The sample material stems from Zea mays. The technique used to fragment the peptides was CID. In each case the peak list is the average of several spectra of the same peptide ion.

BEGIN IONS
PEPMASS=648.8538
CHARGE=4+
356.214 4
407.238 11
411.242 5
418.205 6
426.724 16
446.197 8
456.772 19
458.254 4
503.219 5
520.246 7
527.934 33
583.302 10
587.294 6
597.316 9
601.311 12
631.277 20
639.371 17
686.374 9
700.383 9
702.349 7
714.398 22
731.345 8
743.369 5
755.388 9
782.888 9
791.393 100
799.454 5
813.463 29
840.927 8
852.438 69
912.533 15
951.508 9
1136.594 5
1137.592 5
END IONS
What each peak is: 411.242 y3 +HVR, 597.316 y4 +W, 755.388 y6 +GT, 852.438 y7 +P, 426.724 y7++, 951.508 y8 +V, 1136.594 y10 +GQ, 791.393 y15++, 527.934 y15+++, 840.927 y16++ +V, 356.214 b3 +LLE, 601.311 b6 +STG, 714.398 b7 +I, 813.463 b8 +V, 912.533 b9 +V, 583.302 b6-H2O, 446.197 int(PGSGF), 503.219 int(PGSGFG), 1137.592 y10 iso1
Likeliest peptide: LLESTGIVVVPGSGFGQVPGTWHVR - 99%
Formula: C119H186N32O33 | Share of listed intensity explained: 73% | Cleavages seen: 12 of 24 | Order taken from the database: L1-E3, S4-G6, P11-F15, G16-Q17, G20-T21, H23-R25